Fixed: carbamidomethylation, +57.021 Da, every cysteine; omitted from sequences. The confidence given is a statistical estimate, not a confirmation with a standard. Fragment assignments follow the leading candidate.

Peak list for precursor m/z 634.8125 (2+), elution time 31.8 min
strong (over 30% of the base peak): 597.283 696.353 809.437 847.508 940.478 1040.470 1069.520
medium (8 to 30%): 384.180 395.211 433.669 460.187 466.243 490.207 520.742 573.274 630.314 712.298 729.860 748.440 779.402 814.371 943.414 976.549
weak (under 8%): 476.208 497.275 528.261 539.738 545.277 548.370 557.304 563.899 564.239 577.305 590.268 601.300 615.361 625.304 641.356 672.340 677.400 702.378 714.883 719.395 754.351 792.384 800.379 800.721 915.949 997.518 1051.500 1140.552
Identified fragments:
466.243 y4
597.283 y5
696.353 y6
809.437 y7
940.478 y8
1069.520 y9
1140.552 y10
460.187 b5
573.274 b6
672.340 b7
545.277 a6
Matches:
- AGAEMLVMAYGR, very strong
Chemical formula: C54H89N15O16S2; Calculated monoisotopic mass: 1267.6053 Da; Precursor mass error: +4.0 ppm; Precursor neutral mass: 1267.610 Da; Order taken from the database: A1-G2, A9-R12

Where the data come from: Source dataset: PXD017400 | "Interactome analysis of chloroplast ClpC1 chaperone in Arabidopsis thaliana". organism=Arabidopsis thaliana. Proteins were proteolysed with trypsin. Mass spectrometer: Q Exactive.